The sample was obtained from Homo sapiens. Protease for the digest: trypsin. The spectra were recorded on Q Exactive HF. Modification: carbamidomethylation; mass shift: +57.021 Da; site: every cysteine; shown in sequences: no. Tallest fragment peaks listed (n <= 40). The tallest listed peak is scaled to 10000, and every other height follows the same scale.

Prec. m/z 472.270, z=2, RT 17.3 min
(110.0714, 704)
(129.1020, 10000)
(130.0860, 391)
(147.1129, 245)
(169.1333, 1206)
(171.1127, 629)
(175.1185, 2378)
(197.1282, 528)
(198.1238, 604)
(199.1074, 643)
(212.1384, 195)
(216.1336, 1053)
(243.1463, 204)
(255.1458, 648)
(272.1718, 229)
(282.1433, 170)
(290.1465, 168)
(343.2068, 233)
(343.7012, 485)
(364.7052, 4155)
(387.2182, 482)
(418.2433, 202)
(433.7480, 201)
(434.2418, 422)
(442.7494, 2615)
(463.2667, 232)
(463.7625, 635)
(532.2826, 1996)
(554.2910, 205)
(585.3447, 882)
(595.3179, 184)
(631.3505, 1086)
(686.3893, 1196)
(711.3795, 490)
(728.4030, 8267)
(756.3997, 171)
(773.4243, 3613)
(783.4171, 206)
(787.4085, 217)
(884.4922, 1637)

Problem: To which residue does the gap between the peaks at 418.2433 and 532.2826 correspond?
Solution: A gap of 114.0393 fits asparagine (N), residue mass 114.0429.

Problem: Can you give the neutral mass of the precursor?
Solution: Applying (m/z − 1.00728) × 2 yields 942.525 Da.

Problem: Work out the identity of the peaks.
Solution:
169.1333: internal-PV-CO
175.1185: y1
197.1282: internal-PV
198.1238: b2-H2O
199.1074: b2-NH3
216.1336: b2
243.1463: internal-NK
290.1465: y2
364.7052: y6²⁺
418.2433: y3
463.2667: prec-H2O²⁺
532.2826: y4
554.2910: internal-PVNKD
631.3505: y5
711.3795: y6-NH3
728.4030: y6

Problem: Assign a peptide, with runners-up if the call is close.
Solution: SKPVNKDR
Estimated confidence: 99%

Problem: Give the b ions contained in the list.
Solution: b2.

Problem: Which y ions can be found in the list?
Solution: y1, y2, y3, y4, y5 and y6.

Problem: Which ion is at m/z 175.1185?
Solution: That's y1 at m/z 175.1185, in other words the last residue (R), charge 1+.